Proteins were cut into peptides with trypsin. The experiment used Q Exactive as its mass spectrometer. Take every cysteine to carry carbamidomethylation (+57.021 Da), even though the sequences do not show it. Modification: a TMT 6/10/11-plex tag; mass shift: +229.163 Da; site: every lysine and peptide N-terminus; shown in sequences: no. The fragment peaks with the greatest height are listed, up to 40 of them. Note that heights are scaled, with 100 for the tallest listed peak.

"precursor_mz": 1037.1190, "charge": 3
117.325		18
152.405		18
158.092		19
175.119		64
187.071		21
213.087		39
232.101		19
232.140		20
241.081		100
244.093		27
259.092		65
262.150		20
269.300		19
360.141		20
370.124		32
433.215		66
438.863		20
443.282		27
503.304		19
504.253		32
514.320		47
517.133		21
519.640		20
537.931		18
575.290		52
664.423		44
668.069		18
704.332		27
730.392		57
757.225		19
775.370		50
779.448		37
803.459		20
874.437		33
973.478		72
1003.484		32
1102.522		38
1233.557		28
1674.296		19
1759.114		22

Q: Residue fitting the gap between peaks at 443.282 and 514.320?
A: The residue matching the gap of 71.038 is alanine (A), residue mass 71.037.

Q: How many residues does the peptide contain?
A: Length: 29 residues.

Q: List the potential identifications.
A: GVGASEGGEEEEEEEETEEVAEAAGGSGR 0.99

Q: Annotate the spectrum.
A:
241.081 EE-H2O internal
973.478 b9
433.215 y5
259.092 EE internal
175.119 y1
730.392 b6
575.290 y7
775.370 y9
514.320 b4
1102.522 b10
874.437 y10
504.253 y6
1003.484 y11
704.332 y8
443.282 b3
244.093 EGG internal
187.071 EG internal
360.141 EET internal
232.140 y2
158.092 y1-NH3

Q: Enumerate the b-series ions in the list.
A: b3, b4, b6, b9 and b10.

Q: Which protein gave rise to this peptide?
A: AP-4 complex accessory subunit RUSC2 (RUSC2, Q8N2Y8), residues 1231 to 1259.

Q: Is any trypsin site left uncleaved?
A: Missed cleavages: none.

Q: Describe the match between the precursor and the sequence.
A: The mass error is +0.7 ppm, as the calculated m/z is 1037.1183.